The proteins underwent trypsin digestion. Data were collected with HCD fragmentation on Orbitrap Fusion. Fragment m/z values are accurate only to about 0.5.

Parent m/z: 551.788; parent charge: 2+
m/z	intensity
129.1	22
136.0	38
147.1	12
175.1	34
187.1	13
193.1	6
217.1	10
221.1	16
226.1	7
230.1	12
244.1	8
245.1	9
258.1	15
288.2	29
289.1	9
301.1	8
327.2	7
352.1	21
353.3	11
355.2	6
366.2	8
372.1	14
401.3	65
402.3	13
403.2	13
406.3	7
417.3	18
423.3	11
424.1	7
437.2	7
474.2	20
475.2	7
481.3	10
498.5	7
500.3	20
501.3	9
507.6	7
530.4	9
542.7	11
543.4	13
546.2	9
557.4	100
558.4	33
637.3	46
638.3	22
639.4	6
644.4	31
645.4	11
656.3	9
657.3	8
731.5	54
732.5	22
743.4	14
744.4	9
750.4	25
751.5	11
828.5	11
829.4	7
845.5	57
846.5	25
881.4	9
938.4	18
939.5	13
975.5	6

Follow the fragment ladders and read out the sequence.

The 2+ precursor at m/z 551.788 corresponds to a neutral mass of 1101.561 Da.

y ladder (C-terminus first), start = water + proton (19.018):
y1 175.1: +156.1 = R
y2 288.2: +113.1 = L/I
y3 401.3: +113.1 = L/I
y4 500.3: +99.0 = V
y5 557.4: +57.1 = G
y? 731.5: +174.1 = a gap consistent with S + S
y? 845.5: +114.0 = N
From the final y ion to the full peptide (MH+): 257.1 = a gap that could be A + W, or C(+57.02) + P, or E + K/Q, or R + T

The b ions, taken from the N-terminus, build up from a proton (1.007):
b? 129.1: +128.1 = a gap that could be K/Q, or A + G
b? 258.1: +129.0 = E
b? 372.1: +114.0 = N
b? 546.2: +174.1 = a gap consistent with S + S

Result: [128.1 Da]EN[174.1 Da]GVLLR, incomplete where a mass is shown. L = Leu or Ile.

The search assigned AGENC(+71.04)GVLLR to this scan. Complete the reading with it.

128.1 = AG (calculated 128.059)
174.1 = C(+71.04) (calculated 174.046)
Its calculated mass is 1101.560 Da, and the precursor gives 1101.561.

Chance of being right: 90%
Peak labels: b2 at 129.1 | y1 at 175.1 | a3 at 230.1 | b3 at 258.1 | y2 at 288.2 | b4-NH3 at 355.2 | y6^2+ at 366.2 | b4 at 372.1 | y3 at 401.3 | y3 isotope at 402.3 | y7^2+ at 423.3 | y4 at 500.3 | precursor-H2O^2+ at 542.7 | b5 at 546.2 | y5 at 557.4 | y5 isotope at 558.4 | y6 at 731.5 | y6 isotope at 732.5 | y7 at 845.5 | y7 isotope at 846.5